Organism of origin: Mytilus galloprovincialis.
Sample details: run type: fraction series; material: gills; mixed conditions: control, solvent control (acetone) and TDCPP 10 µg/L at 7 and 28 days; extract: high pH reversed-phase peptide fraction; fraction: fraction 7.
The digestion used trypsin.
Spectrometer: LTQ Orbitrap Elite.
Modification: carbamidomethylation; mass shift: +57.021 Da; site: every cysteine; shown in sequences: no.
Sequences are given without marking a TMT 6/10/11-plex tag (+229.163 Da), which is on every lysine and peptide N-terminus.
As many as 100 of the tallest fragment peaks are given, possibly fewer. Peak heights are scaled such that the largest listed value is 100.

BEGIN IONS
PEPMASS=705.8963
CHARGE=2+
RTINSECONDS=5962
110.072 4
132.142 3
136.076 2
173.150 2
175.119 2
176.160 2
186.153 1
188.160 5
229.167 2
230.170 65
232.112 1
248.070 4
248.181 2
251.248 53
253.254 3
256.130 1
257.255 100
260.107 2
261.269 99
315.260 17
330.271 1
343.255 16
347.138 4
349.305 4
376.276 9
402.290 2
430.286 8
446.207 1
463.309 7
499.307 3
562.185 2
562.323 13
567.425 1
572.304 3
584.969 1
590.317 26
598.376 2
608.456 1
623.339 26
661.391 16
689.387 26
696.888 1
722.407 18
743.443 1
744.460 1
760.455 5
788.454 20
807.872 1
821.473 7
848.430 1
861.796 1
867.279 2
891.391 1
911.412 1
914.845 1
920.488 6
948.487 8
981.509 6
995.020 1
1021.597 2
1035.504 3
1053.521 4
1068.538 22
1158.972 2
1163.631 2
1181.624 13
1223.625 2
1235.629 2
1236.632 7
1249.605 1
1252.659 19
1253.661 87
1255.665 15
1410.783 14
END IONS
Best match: LSCVVCSK
ID confidence: 0.99
Close rivals: n/a
Formula: C54[13C]8H109N13[15N]2O17S2
Intensity explained: 42%
Bond coverage: 7 of 7
Fragment annotation:
- 376.276: y1
- 463.309: y2
- 623.339: y3
- 722.407: y4
- 821.473: y5
- 981.509: y6
- 1068.538: y7
- 343.255: b1
- 430.286: b2
- 590.317: b3
- 689.387: b4
- 788.454: b5
- 948.487: b6
- 572.304: b3-H2O
- 315.260: a1
- 402.290: a2
- 562.323: a3
- 661.391: a4
- 760.455: a5
- 920.488: a6
- 696.888: precursor-H2O²⁺
- 1410.783: precursor
- 347.138: int(SCV)
- 446.207: int(SCVV)
- 230.170: cleaved tag